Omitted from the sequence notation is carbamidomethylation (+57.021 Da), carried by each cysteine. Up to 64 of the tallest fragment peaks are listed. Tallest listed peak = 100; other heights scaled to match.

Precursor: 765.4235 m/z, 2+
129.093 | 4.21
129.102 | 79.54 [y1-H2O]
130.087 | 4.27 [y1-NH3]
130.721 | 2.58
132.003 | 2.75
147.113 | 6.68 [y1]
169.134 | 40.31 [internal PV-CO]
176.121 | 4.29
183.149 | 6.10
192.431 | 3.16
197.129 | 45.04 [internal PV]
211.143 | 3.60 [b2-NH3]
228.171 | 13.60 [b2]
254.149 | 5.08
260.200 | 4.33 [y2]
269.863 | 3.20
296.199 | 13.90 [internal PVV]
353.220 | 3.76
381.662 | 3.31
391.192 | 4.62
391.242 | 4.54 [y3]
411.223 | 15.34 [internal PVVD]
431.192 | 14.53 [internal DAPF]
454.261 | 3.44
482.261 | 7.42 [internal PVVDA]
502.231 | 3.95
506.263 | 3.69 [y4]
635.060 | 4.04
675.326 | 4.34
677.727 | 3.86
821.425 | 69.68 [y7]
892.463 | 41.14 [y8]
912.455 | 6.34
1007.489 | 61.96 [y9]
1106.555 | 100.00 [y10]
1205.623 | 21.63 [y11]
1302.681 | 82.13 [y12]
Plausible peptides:
1. VKPVVDAPFADMLK 99%
Formula: C71H116N16O19S
Precursor error: +0.1 ppm
Share of listed intensity explained: 90%
Taxon: Trichoplusia ni

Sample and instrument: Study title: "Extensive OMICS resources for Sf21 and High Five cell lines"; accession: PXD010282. Species in the dataset: Spodoptera frugiperda and Trichoplusia ni. Sample conditions: strain: High Five; material: cells; extract: tryptic peptides, high pH reversed-phase prefractionated; method: MaxQuant Andromeda peak list, HCD FTMS. Digestion was done with trypsin. Multiply charged fragments may be listed at their singly charged m/z, since the data were charge-deconvoluted.